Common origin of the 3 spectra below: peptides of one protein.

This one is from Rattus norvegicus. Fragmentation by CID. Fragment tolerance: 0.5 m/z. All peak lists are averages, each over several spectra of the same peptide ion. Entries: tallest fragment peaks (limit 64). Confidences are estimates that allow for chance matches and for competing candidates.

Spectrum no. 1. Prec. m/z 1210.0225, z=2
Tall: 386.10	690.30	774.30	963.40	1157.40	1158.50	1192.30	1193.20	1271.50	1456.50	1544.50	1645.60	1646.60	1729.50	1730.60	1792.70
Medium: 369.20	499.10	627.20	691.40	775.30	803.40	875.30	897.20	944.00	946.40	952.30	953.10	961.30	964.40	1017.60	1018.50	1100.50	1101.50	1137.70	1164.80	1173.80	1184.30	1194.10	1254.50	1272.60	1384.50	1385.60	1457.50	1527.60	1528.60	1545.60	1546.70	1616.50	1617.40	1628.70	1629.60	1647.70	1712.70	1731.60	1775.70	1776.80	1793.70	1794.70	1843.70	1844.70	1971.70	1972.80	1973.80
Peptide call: C[Pyro-carbamidomethyl]NQLQFTC[Carbamidomethyl]LNGHC[Carbamidomethyl]INQDWK (99%)
Assignments: y5 690.30; y6 803.40; y7 963.40; y8 1100.50; y9 1157.40; y10 1271.50; y11 1384.50; y12 1544.50; y13 1645.60; y14 1792.70; y14²⁺ 897.20; y15²⁺ 961.30; y16²⁺ 1017.60; b3 386.10; b4 499.10; b5 627.20; b6 774.30; b7 875.30; b12 1456.50; b13 1616.50; b14 1729.50; b15 1843.70; b16 1971.70; y7-NH3 946.40; y10-NH3 1254.50; y12-NH3 1527.60; y13-NH3 1628.70; y14-NH3 1775.70; b14-NH3 1712.70; y5 M+1 691.40; b6 M+1 775.30; y7 M+1 964.40; y8 M+1 1101.50; y9 M+1 1158.50; y10 M+1 1272.60; y11 M+1 1385.60; b12 M+1 1457.50; y12-NH3 M+1 1528.60; y12 M+1 1545.60; b13 M+1 1617.40; y13-NH3 M+1 1629.60; y13 M+1 1646.60; b14 M+1 1730.60; y14-NH3 M+1 1776.80; y14 M+1 1793.70; b15 M+1 1844.70; b16 M+1 1972.80

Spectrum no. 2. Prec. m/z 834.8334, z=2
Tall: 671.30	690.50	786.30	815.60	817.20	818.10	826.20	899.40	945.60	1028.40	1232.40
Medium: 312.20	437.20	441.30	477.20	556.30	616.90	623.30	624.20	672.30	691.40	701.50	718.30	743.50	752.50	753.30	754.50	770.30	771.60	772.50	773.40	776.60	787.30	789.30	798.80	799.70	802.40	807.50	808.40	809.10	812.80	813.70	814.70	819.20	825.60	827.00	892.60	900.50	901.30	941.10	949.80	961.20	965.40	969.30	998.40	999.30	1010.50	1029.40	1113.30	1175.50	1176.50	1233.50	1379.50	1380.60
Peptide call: C[Carbamidomethyl]EFGFELDDDEHR (99%)
Assignments: y2 312.20; y3 441.30; y4 556.30; y5 671.30; y6 786.30; y7 899.40; y8 1028.40; y9 1175.50; y10 1232.40; y10²⁺ 616.90; y11 1379.50; y11²⁺ 690.50; b3 437.20; b6 770.30; b8 998.40; b9 1113.30; b5-H2O 623.30; prec-H2O²⁺ 826.20; y5 M+1 672.30; y6 M+1 787.30; y7 M+1 900.50; b8 M+1 999.30; y8 M+1 1029.40; y9 M+1 1176.50; y10 M+1 1233.50; y11 M+1 1380.60

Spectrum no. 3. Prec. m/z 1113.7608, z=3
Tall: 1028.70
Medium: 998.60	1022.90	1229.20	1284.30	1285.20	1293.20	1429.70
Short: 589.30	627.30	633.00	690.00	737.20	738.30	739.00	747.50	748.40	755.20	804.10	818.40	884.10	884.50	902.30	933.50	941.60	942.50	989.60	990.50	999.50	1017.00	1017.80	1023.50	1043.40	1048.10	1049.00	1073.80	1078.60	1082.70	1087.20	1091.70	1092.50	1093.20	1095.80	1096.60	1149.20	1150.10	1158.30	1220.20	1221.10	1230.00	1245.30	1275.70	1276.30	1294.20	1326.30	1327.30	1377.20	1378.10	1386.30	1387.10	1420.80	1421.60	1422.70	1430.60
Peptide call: C[Pyro-carbamidomethyl]IPQSWQC[Carbamidomethyl]DSVNDC[Carbamidomethyl]LDNSDEDTSHC[Carbamidomethyl]ASR (99%)
Assignments: y12²⁺ 690.00; y13²⁺ 747.50; y14²⁺ 804.10; y15²⁺ 884.10; y16²⁺ 941.60; y17²⁺ 998.60; y18²⁺ 1048.10; y19²⁺ 1091.70; y20²⁺ 1149.20; y21²⁺ 1229.20; y22²⁺ 1293.20; y23²⁺ 1386.30; y24²⁺ 1429.70; y26³⁺ 1028.70; b8 1043.40; y22-H2O²⁺ or y22-NH3²⁺ 1284.30

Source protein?
Low-density lipoprotein receptor-related protein 2 (Lrp2, P98158).